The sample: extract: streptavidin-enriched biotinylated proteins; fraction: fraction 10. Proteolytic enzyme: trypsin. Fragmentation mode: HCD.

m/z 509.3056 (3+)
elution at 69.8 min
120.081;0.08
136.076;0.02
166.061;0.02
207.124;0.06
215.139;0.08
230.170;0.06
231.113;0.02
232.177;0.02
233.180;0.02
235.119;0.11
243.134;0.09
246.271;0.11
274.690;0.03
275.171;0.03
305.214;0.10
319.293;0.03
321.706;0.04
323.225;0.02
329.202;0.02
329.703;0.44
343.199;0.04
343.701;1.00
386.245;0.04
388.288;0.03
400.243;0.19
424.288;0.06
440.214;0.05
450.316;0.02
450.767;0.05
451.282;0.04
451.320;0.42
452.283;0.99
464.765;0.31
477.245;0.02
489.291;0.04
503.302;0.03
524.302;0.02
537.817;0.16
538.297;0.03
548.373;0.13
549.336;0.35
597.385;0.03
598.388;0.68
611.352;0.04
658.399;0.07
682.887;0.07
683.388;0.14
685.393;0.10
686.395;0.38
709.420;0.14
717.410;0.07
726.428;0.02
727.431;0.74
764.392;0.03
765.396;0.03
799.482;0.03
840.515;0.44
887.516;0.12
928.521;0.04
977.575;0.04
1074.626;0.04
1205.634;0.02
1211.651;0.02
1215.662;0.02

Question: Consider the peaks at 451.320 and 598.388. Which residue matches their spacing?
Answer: Observed difference: 147.068. Matching residue: phenylalanine (F). Residue mass: 147.068.

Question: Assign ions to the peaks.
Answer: 120.081: F immonium, 207.124: int. PH-CO, 215.139: int. LE-CO, 235.119: int. PH, 243.134: int. LE, 305.214: cleaved tag, 343.701: b3²⁺, 400.243: b4²⁺, 424.288: a1, 451.320: y1, 452.283: b1, 464.765: b5²⁺, 477.245: int. PHLE, 489.291: y5²⁺, 503.302: p-H2O³⁺, 537.817: y6²⁺, 538.297: b6²⁺, 549.336: b2, 598.388: y2, 658.399: a3, 686.395: b3, 709.420: y3-H2O, 727.431: y3, 799.482: b4, 840.515: y4, 928.521: b5, 977.575: y5, 1074.626: y6

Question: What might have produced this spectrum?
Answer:
  [+304.2071]-FPHLEFK[+304.2071] [firm]

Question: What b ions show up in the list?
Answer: b1, b2, b3, b4, b5 and b6.